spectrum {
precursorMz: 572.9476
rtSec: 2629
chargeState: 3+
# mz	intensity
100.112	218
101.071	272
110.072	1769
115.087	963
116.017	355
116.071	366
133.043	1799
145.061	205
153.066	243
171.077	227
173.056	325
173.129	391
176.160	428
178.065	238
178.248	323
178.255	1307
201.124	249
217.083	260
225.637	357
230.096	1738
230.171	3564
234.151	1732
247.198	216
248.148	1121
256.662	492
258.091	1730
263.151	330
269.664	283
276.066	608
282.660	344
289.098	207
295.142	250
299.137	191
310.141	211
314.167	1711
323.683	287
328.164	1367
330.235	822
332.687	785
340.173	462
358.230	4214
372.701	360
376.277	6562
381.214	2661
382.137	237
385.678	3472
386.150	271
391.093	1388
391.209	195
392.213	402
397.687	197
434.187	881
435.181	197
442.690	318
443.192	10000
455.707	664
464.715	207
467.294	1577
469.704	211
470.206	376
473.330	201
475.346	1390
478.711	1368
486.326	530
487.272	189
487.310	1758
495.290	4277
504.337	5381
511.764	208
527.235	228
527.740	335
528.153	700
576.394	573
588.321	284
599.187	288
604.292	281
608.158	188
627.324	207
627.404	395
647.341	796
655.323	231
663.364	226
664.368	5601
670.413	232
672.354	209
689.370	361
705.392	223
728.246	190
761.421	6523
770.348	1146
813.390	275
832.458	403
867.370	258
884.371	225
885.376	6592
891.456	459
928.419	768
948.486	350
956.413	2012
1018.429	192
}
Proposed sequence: [+229.1629]-QHC[+57.0215]DDAPC[+57.0215]QK[+229.1629] - high
Modified residues: a TMT 6/10/11-plex tag on the N-terminus, carbamidomethylation on C3, carbamidomethylation on C8 and a TMT 6/10/11-plex tag on K10
Calculated mass: 1715.8125 Da
Precursor mass error: +4.9 ppm
Precursor neutral mass: 1715.821 Da
Order not shown by the fragments: none
Annotated peaks: {"101.07": "immonium Q", "110.07": "immonium H", "133.04": "immonium C(cam)", "230.10": "int PC[+57.0215]-CO", "230.17": "whole tag", "248.15": "b_2++", "258.09": "int PC[+57.0215]", "276.07": "int C[+57.0215]D", "289.10": "int C[+57.0215]Q", "328.16": "b_3++", "330.24": "a_1+", "332.69": "y_3++", "358.23": "b_1+", "372.70": "y_4-NH3++", "376.28": "y_1+", "381.21": "y_4++", "385.68": "b_4++", "386.15": "int PC[+57.0215]Q", "391.09": "int C[+57.0215]DD", "434.19": "b_5-H2O++", "443.19": "b_5++", "467.29": "a_2+", "469.70": "b_6-H2O++", "478.71": "b_6++", "486.33": "y_2-H2O+", "487.31": "y_2-NH3+", "495.29": "b_2+", "504.34": "y_2+", "527.24": "b_7++", "528.15": "int HC[+57.0215]DD", "627.32": "a_3+", "647.34": "y_3-NH3+", "655.32": "b_3+", "664.37": "y_3+", "761.42": "y_4+", "770.35": "b_4+", "832.46": "y_5+", "867.37": "b_5-H2O+", "885.38": "b_5+", "928.42": "a_6+", "956.41": "b_6+"}

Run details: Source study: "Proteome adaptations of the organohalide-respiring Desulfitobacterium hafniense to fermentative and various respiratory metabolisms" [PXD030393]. In terms of species, the sample is from Desulfitobacterium hafniense DCB-2. The sample: strain: DCB-2; material: cells; extract: OFF-Gel peptide fraction; fraction: 05. Enzyme used for proteolysis: trypsin. Mass spectrometer: Orbitrap Fusion Lumos. Fragmentation method: HCD.